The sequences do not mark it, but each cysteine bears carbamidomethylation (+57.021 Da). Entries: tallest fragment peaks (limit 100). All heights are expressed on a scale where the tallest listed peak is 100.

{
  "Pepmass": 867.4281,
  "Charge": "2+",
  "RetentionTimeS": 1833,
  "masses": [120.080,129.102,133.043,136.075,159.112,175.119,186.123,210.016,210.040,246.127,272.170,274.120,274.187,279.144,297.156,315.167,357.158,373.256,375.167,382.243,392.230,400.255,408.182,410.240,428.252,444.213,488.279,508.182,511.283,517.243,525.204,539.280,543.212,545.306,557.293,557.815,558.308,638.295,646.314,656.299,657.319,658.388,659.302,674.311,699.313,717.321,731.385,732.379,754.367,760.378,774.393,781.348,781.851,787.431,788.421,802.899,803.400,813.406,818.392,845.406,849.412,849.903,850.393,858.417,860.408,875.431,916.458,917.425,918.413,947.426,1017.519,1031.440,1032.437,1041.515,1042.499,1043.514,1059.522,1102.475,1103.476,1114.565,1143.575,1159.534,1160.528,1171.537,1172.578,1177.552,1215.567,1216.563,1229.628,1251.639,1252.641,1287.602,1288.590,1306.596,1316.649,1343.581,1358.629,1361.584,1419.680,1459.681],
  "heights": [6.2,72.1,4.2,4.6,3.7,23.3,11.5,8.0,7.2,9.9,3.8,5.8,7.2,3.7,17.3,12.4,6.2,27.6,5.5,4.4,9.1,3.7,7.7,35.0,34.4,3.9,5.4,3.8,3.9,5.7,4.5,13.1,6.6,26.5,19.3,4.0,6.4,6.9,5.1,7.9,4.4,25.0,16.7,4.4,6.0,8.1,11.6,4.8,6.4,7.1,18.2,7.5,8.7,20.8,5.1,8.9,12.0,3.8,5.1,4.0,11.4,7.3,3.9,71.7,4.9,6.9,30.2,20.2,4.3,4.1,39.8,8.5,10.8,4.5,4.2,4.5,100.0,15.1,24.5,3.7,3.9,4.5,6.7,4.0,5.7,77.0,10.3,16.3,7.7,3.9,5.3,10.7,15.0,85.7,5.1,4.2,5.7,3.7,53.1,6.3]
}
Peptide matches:
1. EGKLECTEELGDVVR [0.99]
Modified residues: only the fixed ones; Chemical formula: C71H120N20O28S; Calculated mass: 1732.8302 Da; Protein: Clathrin heavy chain (TGGT1_290950, A0A125YSB0); Organism: Toxoplasma gondii; Stretches of unproven order: T7-E8
Peak labels:
133.04 immonium C(cam)
175.12 y_1
186.12 GK internal
274.19 y_2
297.16 b_3-H2O
315.17 b_3
373.26 y_3
400.26 a_4
410.24 b_4-H2O
428.25 b_4
488.28 y_4
539.28 b_5-H2O
545.31 y_5
557.29 b_5
658.39 y_6
699.31 b_6-H2O
717.32 b_6
774.39 y_13++
787.43 y_7
802.90 y_14++
803.40 y_14++ isotope
858.42 precursor-H2O++
1017.52 y_9
1159.53 y_10-H2O
1160.53 y_10-NH3
1171.54 b_10-H2O
1177.55 y_10
1288.59 y_11-H2O
1306.60 y_11
1343.58 b_12-H2O
1361.58 b_12
1419.68 y_12
Looks chimeric with: CLTAAIADGAEPSNEGR, charge 2, m/z 866.40; its peaks: b_2 274.12, b_3 375.17, b_5 517.24, y_10 1031.44, y_11 1102.48, y_12 1215.57

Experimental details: Taxonomy: Toxoplasma gondii GT1. Experimental condition: material: tachyzoites. Proteolysis was carried out with trypsin. Spectra from Q Exactive.